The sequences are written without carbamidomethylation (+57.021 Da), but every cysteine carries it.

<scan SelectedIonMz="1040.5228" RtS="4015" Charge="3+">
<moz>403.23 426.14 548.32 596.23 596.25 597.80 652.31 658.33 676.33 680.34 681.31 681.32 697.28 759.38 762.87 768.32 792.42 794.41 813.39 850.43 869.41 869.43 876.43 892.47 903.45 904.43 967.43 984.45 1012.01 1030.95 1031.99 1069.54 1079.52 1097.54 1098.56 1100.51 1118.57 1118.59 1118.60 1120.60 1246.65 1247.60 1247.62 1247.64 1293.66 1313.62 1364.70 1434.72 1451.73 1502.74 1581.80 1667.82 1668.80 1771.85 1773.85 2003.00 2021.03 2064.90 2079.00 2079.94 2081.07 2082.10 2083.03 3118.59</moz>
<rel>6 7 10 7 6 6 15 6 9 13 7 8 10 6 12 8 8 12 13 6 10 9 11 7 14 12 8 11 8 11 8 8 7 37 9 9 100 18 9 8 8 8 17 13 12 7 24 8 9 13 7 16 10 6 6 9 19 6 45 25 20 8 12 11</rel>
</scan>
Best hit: AGFYGGVFANIPVASSFSVQ[Deamidated]PEVLYNGAGAK with an M+1 precursor [25%]; AGFYGGVFANIPVASSFSVQ[Deamidated]PEVLYN[Deamidated]GAGAK [15%]; AGFYGGVFANIPVASSFSVQPEVLYN[Deamidated]GAGAK with an M+1 precursor [10%]; another sequence or form [50%]
Matched peaks for the first candidate:
y5 403.23
y7 680.34
y9 892.47
y11 1118.59
y12 1247.62
y16 1667.82
b7 652.31
b10 984.45
b11 1097.54
b13 1293.66
b14 1364.70
b15 1451.73
y17-NH3^2+ 869.43
y18-H2O^2+ 904.43
b10-NH3 967.43
b11-H2O 1079.52
b15-NH3 1434.72
b17-NH3 1668.80
a11 1069.54

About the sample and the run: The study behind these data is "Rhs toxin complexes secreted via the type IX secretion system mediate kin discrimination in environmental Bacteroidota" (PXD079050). Organism: Chryseobacterium nematophagum. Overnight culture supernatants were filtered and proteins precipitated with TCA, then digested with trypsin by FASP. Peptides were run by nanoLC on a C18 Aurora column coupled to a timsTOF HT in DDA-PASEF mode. Recorded for this sample: material: culture supernatant (secreted proteins); genotype: wild type; time: overnight culture; extract: TCA precipitation. Proteolysis was carried out with trypsin. Acquisition was done on timsTOF HT.